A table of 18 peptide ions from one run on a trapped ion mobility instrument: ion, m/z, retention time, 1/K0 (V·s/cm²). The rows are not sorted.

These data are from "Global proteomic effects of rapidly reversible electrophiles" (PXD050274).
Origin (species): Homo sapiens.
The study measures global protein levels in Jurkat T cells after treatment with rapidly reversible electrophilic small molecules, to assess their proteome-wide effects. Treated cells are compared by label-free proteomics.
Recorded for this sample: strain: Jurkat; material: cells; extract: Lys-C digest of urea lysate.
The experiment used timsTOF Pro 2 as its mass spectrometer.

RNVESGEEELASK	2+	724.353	17.3	0.958
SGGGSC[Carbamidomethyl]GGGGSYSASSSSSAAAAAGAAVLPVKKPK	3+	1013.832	26.6	1.183
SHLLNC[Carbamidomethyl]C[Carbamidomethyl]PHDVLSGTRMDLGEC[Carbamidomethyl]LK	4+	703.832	31.6	0.964
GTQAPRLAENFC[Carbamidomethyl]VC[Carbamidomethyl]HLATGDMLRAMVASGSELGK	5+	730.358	41.7	0.932
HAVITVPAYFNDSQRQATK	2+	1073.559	28.8	1.266
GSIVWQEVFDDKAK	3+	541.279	35.9	0.775
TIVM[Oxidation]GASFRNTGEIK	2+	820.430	24.7	1.095
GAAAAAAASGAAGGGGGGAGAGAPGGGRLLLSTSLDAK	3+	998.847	31.8	1.248
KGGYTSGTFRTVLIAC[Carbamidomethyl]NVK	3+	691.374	29.1	0.948
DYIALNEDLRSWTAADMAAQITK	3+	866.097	44.8	1.081
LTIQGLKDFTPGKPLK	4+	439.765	32.5	0.776
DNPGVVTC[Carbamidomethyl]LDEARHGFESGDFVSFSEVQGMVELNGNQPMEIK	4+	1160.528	46.5	0.958
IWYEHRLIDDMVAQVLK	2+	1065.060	44.0	1.231
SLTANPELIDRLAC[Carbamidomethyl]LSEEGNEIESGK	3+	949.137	42.2	0.983
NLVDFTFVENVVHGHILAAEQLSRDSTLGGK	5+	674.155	49.0	0.944
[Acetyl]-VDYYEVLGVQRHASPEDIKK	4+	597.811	34.0	0.810
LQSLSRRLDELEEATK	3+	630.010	30.3	0.869
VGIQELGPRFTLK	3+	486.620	34.1	0.763